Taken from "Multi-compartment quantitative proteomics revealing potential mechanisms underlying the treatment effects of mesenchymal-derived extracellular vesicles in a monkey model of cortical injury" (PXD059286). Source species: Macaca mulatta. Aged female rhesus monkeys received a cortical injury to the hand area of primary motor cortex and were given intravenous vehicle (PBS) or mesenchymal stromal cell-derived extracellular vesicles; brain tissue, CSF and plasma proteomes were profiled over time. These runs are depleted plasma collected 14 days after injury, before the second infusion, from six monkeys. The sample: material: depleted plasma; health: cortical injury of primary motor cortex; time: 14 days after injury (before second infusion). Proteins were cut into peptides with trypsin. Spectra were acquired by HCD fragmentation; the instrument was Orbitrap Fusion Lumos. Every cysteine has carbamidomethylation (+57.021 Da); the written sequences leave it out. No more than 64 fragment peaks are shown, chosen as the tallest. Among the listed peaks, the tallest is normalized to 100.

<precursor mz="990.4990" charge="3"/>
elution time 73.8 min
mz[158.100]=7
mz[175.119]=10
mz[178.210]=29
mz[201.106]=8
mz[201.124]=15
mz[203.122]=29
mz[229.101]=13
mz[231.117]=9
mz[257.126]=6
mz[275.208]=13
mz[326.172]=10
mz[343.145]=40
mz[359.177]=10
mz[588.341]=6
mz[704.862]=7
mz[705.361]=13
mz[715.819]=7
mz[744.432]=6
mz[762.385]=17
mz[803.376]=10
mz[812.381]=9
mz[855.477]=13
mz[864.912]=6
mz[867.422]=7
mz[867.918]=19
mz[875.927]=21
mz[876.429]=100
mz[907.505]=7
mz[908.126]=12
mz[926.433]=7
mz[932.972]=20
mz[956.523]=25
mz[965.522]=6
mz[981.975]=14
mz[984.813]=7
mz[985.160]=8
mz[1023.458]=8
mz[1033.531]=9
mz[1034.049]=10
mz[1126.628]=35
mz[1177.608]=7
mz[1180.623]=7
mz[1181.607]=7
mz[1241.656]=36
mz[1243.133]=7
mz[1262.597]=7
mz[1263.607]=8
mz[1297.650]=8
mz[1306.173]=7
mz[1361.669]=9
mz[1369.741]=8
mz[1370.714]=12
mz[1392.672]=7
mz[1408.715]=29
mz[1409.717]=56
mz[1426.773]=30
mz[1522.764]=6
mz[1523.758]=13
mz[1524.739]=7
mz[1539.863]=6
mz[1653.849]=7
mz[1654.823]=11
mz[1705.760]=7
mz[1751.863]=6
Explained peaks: 175.119 (y1 +R), 855.477 (y6), 956.523 (y7 +T), 1126.628 (y9 +GL), 1241.656 (y10 +D), 1369.741 (y11 +K), 1426.773 (y12 +G), 1539.863 (y13 +L), 1033.531 (y17^2), 1177.608 (y19^2 +CK), 1306.173 (y21^2 +QE), 231.117 (b2 +MV), 359.177 (b3 +Q), 715.819 (b11^2), 864.912 (b14^2 +LGK), 1297.650 (y21-17^2), 1361.669 (y22-17^2), 1023.458 (b8-18), 203.122 (a2), 984.813 (precursor-17^3)
Proposed peptide: MVQQECKHFQNLGKDGLTYQYLIR
Est. probability: 99%
Chemical formula: C131H205N37O38S2 | Theoretical neutral mass: 2968.4688 Da | Precursor mass error: +2.2 ppm | Backbone bonds with an ion: 12 of 23 | Stretches of unproven order: M1-V2, Q4-E5, C6-K7, H8-N11, G16-L17, Y19-I23
Further peaks fit a co-eluting peptide: DIPMNPMCIYRSPEKK, 2+, precursor 989.98. Ions: 275.208 (y2), 326.172 (b3), 907.505 (y7), 1180.623 (y9), 1408.715 (y11), 1522.764 (y12)